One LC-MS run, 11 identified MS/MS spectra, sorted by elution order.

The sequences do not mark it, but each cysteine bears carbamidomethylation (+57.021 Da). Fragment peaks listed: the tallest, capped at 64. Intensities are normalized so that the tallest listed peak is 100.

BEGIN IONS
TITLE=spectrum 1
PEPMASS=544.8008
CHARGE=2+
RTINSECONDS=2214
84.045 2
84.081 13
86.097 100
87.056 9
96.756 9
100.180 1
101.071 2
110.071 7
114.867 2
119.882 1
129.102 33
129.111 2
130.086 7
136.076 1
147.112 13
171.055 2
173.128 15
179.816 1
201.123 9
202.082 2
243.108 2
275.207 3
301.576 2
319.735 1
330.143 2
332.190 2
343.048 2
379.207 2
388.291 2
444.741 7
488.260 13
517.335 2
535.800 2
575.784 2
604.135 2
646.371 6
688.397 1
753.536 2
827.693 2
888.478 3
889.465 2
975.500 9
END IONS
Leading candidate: ISNQEELKK (high)
Calculated monoisotopic mass: 1087.5873 Da
Bonds covered: 7 of 8
Order not shown by the fragments: N3-Q4
Assignments:
- E-H2O immonium, 84.045
- K-NH3 immonium, 84.081
- L/I immonium, 86.097
- N immonium, 87.056
- Q immonium, 101.071
- y1-H2O, 129.102
- y1-NH3, 130.086
- y1, 147.112
- a2, 173.128
- b2, 201.123
- internal SN, 202.082
- internal NQ, 243.108
- y2, 275.207
- y6-NH3²⁺, 379.207
- y3, 388.291
- y7²⁺, 444.741
- y8²⁺, 488.260
- y4, 517.335
- parent-H2O²⁺, 535.800
- y5, 646.371
- y7, 888.478
- y8, 975.500

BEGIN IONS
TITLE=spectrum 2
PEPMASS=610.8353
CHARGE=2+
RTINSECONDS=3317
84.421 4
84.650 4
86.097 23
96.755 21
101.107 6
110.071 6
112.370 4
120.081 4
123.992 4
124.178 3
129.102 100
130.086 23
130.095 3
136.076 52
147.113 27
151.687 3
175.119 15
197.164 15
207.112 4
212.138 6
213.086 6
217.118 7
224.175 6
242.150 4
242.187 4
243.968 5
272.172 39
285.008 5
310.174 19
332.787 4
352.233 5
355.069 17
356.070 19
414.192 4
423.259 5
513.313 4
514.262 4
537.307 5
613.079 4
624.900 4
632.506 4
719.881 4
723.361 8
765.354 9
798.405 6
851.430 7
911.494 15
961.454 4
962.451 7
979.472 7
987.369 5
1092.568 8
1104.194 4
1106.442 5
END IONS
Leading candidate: KLQQADNLYK (high)
Calculated monoisotopic mass: 1219.6561 Da
Bonds covered: 8 of 9
Order not shown by the fragments: A5-D6
Assignments:
- L/I immonium, 86.097
- a1, 101.107
- y1-H2O, 129.102
- y1-NH3, 130.086
- Y immonium, 136.076
- y1, 147.113
- b2-H2O, 224.175
- b2, 242.187
- y2, 310.174
- b3-H2O, 352.233
- y3, 423.259
- y4, 537.307
- y6, 723.361
- b7, 798.405
- y7, 851.430
- b8, 911.494
- y8-NH3, 962.451
- y8, 979.472
- y9, 1092.568

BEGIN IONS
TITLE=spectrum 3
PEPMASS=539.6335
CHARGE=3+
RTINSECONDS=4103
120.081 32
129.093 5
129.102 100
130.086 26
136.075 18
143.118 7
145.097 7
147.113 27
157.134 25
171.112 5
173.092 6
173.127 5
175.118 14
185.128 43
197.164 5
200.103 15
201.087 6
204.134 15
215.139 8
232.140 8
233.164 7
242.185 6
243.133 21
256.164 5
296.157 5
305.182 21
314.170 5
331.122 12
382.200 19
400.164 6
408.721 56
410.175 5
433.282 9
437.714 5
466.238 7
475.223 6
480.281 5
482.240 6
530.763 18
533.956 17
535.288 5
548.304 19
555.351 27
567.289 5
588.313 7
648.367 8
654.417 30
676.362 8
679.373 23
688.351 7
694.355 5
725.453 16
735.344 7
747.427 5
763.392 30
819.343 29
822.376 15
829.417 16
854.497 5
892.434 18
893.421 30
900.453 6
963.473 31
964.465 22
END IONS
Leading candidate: IKIEQLSQENSSLK (fairly high)
Calculated monoisotopic mass: 1615.8781 Da
Bonds covered: 5 of 13
Order not shown by the fragments: I1-K2, I3-E4, Q5-L6, S7-E9, N10-L13
Assignments:
- y1-H2O, 129.102
- y1-NH3, 130.086
- y1, 147.113
- b2, 242.185
- y8-H2O²⁺, 437.714
- parent-NH3³⁺, 533.956
- b9²⁺, 535.288
- y5, 548.304
- y10²⁺, 567.289
- y12²⁺, 688.351
- b6, 725.453
- y8, 892.434

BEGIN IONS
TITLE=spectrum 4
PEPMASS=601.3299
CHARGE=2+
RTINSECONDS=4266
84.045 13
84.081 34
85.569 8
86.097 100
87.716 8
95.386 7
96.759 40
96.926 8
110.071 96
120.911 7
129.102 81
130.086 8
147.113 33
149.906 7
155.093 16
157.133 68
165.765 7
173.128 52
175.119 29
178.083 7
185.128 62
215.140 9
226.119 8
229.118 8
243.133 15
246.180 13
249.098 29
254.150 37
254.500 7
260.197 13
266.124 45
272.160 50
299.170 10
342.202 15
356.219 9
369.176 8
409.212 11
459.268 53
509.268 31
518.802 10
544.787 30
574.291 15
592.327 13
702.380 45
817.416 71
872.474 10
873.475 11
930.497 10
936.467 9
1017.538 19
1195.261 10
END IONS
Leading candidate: LASIDKDGINR (high)
Calculated monoisotopic mass: 1200.6463 Da
Bonds covered: 8 of 10
Order not shown by the fragments: G8-N10
Assignments:
- K-NH3 immonium, 84.081
- L/I immonium, 86.097
- a2, 157.133
- y1, 175.119
- b2, 185.128
- internal ID, 229.118
- b3-H2O, 254.150
- b3, 272.160
- y7²⁺, 409.212
- y4, 459.268
- y9²⁺, 509.268
- y10²⁺, 544.787
- y5, 574.291
- parent-H2O²⁺, 592.327
- y6, 702.380
- y7, 817.416
- y8, 930.497
- y9, 1017.538

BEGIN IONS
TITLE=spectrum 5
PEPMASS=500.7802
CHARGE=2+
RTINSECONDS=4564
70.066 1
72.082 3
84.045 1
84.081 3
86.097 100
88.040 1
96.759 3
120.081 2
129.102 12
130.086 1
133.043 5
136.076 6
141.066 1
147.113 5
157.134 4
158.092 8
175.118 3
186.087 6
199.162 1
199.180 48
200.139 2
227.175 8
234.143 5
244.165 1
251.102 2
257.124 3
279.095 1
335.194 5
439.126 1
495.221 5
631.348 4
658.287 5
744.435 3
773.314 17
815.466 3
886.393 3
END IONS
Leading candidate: NAALTNLQR (high)
Calculated monoisotopic mass: 999.5461 Da
Bonds covered: 4 of 8
Order not shown by the fragments: N1-A2, T5-Q8
Assignments:
- Q-NH3 immonium, 84.045
- L/I immonium, 86.097
- a2, 158.092
- y1, 175.118
- b2, 186.087
- b3, 257.124
- y5, 631.348
- y6, 744.435
- y7, 815.466
Likely co-fragmented peptide: LIDYCTSK, charge 2, m/z 500.24; its peaks: y1 147.113, b2 227.175, y2 234.143, y3 335.194, y4 495.221, y5 658.287, y6 773.314, y7 886.393

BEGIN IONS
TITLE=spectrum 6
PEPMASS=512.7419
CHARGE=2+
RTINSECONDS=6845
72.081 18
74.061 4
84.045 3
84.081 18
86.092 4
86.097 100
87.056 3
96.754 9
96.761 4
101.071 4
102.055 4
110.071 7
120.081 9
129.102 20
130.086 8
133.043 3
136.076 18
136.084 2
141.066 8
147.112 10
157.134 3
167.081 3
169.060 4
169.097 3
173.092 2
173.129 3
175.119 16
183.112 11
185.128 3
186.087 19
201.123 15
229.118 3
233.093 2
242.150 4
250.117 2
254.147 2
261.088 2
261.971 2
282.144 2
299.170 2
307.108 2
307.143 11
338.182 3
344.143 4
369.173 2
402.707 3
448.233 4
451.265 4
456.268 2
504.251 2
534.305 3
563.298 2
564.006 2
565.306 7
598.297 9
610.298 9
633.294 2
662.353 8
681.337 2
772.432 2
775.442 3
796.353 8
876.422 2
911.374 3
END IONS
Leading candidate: LDDAVGFCK (high)
Calculated monoisotopic mass: 1023.4695 Da
Bonds covered: 5 of 8
Order not shown by the fragments: L1-D2, V5-F7
Assignments:
- V immonium, 72.081
- K-NH3 immonium, 84.081
- L/I immonium, 86.097
- F immonium, 120.081
- y1-H2O, 129.102
- y1-NH3, 130.086
- C(cam) immonium, 133.043
- y1, 147.112
- a2, 201.123
- b2, 229.118
- y2, 307.143
- b3, 344.143
- y5, 610.298
- y6, 681.337

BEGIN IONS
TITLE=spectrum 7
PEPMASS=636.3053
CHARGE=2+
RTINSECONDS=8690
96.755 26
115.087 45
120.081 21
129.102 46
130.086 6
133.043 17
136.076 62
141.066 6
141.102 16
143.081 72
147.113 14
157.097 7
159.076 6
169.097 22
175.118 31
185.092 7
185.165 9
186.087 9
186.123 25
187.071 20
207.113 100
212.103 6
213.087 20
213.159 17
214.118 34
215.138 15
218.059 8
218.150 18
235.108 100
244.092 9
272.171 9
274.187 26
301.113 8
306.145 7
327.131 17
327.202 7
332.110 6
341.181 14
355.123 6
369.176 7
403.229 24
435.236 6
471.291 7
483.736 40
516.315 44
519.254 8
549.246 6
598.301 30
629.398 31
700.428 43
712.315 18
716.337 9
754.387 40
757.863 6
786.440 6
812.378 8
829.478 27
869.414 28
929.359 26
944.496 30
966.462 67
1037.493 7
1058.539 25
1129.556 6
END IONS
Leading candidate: AYAPDGVYYPR (high)
Calculated monoisotopic mass: 1270.5982 Da
Bonds covered: 8 of 10
Order not shown by the fragments: A1-Y2, G6-V7
Assignments:
- Y immonium, 136.076
- y1, 175.118
- a2, 207.113
- b2, 235.108
- y2, 272.171
- b3, 306.145
- internal PDGV, 369.176
- y3, 435.236
- y8²⁺, 483.736
- y9²⁺, 519.254
- y4, 598.301
- y6, 754.387
- y7, 869.414
- y8, 966.462
- y9, 1037.493

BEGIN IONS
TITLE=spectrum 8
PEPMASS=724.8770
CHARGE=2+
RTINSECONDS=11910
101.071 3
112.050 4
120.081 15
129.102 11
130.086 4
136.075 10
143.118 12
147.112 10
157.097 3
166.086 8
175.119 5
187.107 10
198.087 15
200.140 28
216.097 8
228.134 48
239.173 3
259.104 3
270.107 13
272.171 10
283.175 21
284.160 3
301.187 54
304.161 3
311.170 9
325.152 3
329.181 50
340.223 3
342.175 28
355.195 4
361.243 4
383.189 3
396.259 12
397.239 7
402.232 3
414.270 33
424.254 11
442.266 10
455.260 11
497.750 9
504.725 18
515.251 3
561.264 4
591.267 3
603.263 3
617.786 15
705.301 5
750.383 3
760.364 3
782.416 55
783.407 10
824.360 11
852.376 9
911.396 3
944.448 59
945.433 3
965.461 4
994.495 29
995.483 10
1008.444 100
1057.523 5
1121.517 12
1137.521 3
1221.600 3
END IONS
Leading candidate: NLNLPDPGLNEPR (high)
Calculated monoisotopic mass: 1447.7419 Da
Bonds covered: 7 of 12
Order not shown by the fragments: N1-L2, P5-D6, P7-L9, N10-E11
Assignments:
- y1, 175.119
- a2, 200.140
- b2, 228.134
- internal DPG, 270.107
- y2, 272.171
- b3-NH3, 325.152
- b3, 342.175
- internal DPGL, 383.189
- b4, 455.260
- y9²⁺, 497.750
- y4, 515.251
- y7, 782.416
- y9, 994.495
- y11, 1221.600
Likely co-fragmented peptide: GTGIIPSPM(ox)FEER, charge 2, m/z 725.36; its peaks: b3 216.097, y2 304.161, b4 329.181, b5 442.266, y6 824.360, y7 911.396, y8 1008.444

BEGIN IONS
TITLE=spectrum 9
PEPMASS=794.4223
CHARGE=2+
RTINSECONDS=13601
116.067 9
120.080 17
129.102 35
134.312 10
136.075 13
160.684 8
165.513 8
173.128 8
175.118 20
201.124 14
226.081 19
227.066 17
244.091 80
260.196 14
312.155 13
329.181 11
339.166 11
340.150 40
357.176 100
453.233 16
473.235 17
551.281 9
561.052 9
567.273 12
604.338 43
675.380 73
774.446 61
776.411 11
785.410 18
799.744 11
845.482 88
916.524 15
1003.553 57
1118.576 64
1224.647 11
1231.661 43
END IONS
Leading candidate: QDILDSAAVASTVAAR (high)
Calculated monoisotopic mass: 1586.8264 Da
Bonds covered: 10 of 15
Order not shown by the fragments: Q1-D2, S11-A15
Assignments:
- internal TV-CO, 173.128
- y1, 175.118
- internal TV, 201.124
- b2-H2O, 226.081
- b2-NH3, 227.066
- b2, 244.091
- a3, 329.181
- b3-H2O, 339.166
- b3-NH3, 340.150
- b3, 357.176
- b4-NH3, 453.233
- y12-NH3²⁺, 551.281
- b5-H2O, 567.273
- y6, 604.338
- y7, 675.380
- y8, 774.446
- parent-H2O²⁺, 785.410
- y9, 845.482
- y10, 916.524
- y11, 1003.553
- y12, 1118.576
- y13, 1231.661

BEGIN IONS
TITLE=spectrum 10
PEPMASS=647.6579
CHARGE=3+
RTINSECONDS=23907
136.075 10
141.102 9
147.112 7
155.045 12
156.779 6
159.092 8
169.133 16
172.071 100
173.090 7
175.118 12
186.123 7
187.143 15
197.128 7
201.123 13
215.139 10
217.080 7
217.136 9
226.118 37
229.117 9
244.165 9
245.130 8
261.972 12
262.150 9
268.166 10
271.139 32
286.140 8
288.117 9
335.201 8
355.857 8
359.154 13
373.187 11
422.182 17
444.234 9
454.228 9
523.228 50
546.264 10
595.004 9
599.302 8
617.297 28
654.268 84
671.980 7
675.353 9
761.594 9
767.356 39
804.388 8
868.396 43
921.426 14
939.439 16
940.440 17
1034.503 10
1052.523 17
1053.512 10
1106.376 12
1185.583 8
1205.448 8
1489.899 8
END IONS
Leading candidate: GNVFATDAIIATLMTCSR (high)
Calculated monoisotopic mass: 1939.9496 Da
Bonds covered: 11 of 17
Order not shown by the fragments: G1-N2, F4-I9
Assignments:
- b2-NH3, 155.045
- b2, 172.071
- internal AT, 173.090
- y1, 175.118
- internal TL-CO, 187.143
- internal TL-H2O, 197.128
- internal TL, 215.139
- internal TD, 217.080
- internal LM-CO, 217.136
- internal LM, 245.130
- y2, 262.150
- b3, 271.139
- internal ATD, 288.117
- internal ATDA, 359.154
- y3, 422.182
- y4, 523.228
- y5, 654.268
- y6, 767.356
- y7, 868.396
- y8-H2O, 921.426
- y8, 939.439
- y8+i, 940.440
- y9-H2O, 1034.503
- y9, 1052.523

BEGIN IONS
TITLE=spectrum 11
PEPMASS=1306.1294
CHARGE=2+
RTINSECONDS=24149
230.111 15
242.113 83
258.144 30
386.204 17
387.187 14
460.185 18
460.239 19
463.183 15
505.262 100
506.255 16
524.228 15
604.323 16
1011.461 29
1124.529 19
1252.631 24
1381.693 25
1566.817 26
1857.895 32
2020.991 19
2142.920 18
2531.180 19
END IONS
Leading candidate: STAISMYYELAEKDLEYVTQEK (fairly high)
Calculated monoisotopic mass: 2610.2411 Da
Bonds covered: 8 of 21
Order not shown by the fragments: S1-S5, Y8-A11, D14-Y17, T19-K22
Assignments:
- internal TQ, 230.111
- b3-H2O, 242.113
- y2-H2O, 258.144
- y3-H2O, 386.204
- y3-NH3, 387.187
- b5, 460.239
- y4, 505.262
- y5, 604.323
- y9, 1124.529
- y10, 1252.631
- y11, 1381.693
- y15, 1857.895
- y16, 2020.991

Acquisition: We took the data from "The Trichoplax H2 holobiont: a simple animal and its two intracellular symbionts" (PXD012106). The sample material stems from Trichoplax sp. H2. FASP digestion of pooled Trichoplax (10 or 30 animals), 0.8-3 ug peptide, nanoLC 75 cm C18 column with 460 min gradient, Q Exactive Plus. Conditions of this sample: material: whole animals. Enzyme: trypsin. Dissociation method: HCD.